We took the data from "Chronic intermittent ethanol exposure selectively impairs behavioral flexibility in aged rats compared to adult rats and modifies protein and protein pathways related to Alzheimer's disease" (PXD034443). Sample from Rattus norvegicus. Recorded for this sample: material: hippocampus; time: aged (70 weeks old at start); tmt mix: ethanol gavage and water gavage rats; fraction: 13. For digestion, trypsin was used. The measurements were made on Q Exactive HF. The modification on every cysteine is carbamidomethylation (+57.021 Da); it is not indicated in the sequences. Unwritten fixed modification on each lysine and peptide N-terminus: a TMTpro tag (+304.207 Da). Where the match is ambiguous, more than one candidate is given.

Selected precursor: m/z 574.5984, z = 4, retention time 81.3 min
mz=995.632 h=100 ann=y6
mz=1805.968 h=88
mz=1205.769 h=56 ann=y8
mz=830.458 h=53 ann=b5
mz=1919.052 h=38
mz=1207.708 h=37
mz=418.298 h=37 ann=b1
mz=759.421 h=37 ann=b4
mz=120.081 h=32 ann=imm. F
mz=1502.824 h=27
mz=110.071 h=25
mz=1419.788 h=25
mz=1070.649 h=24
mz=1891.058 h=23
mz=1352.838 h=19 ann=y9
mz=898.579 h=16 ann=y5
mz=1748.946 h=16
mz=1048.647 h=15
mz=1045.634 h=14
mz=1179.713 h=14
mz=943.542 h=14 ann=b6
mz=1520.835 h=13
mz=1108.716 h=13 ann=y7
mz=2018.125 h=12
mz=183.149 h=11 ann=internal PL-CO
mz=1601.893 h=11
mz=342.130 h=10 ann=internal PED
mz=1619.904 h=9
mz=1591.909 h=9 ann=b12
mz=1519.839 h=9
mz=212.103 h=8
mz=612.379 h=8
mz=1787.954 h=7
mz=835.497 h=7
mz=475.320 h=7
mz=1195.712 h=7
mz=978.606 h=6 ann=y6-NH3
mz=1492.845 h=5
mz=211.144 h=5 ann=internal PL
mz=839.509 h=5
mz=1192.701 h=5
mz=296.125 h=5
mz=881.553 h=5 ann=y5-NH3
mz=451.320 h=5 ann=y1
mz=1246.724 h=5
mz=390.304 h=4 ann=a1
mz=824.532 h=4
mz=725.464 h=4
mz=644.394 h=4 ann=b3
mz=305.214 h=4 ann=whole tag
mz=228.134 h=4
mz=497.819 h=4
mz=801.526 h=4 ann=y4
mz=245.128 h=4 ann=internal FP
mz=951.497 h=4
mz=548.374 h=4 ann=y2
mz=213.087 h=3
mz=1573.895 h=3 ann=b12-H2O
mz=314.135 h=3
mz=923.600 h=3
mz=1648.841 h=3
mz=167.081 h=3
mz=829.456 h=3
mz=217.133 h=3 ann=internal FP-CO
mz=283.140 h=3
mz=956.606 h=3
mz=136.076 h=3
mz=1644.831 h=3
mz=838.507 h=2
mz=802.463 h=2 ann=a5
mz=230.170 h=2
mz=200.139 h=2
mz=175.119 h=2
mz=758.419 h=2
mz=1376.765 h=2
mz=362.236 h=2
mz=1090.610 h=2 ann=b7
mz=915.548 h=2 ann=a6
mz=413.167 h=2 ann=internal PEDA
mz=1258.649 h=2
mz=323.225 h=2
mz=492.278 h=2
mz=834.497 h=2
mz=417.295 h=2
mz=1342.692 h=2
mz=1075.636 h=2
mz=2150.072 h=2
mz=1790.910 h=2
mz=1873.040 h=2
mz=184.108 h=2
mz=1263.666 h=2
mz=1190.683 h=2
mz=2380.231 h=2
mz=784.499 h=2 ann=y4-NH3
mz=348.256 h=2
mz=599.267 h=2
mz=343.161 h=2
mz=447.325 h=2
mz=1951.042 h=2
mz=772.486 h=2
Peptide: LPEDAIFPLPPPRPK [confident]
Mods: only the fixed ones
Calculated monoisotopic mass: 2294.3648 Da
Precursor error: -0.1 ppm
Precursor neutral mass: 2294.364 Da